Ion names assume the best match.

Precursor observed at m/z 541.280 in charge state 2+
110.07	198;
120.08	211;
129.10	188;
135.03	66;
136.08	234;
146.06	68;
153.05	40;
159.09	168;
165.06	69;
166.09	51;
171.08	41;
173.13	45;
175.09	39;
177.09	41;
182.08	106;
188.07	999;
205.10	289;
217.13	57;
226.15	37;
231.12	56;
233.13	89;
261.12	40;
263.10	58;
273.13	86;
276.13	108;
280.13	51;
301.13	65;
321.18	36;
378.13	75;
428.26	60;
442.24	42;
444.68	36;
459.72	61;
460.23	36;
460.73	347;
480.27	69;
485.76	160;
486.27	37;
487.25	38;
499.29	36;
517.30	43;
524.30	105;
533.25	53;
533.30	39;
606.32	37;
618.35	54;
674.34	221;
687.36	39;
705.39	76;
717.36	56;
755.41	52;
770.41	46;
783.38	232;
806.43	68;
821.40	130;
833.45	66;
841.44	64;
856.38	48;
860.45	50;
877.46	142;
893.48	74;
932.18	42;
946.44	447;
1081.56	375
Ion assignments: 205.10 y1 | 276.13 y2 | 893.48 y8 | 517.30 b5 | 618.35 b6 | 705.39 b7 | 806.43 b8 | 877.46 b9 | 171.08 b2-H2O | 499.29 b5-H2O | 687.36 b7-H2O | 159.09 W immonium
Candidates:
* STSKITSTAW	very high, 99%
Monoisotopic mass: 1080.5451 Da | Matched intensity: 16% | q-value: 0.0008 | From protein: F-box/LRR-repeat protein 5 (FBXL5, Q9UKA1) | Location: 422-431 | Protein's organism: Homo sapiens | Precursor neutral mass: 1080.545 Da | Residues the ladder does not order: S1-T2, S3-I5

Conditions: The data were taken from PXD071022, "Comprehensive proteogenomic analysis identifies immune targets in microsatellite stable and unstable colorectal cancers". The sample was obtained from Homo sapiens. Sample details: material: primary tumor tissue (colon); clinical group: colorectal adenocarcinoma; extract: HLA class I peptides (W6/32 immunoprecipitation). Which protease was used? None; the peptides were measured undigested. The peptides were measured on Orbitrap Ascend.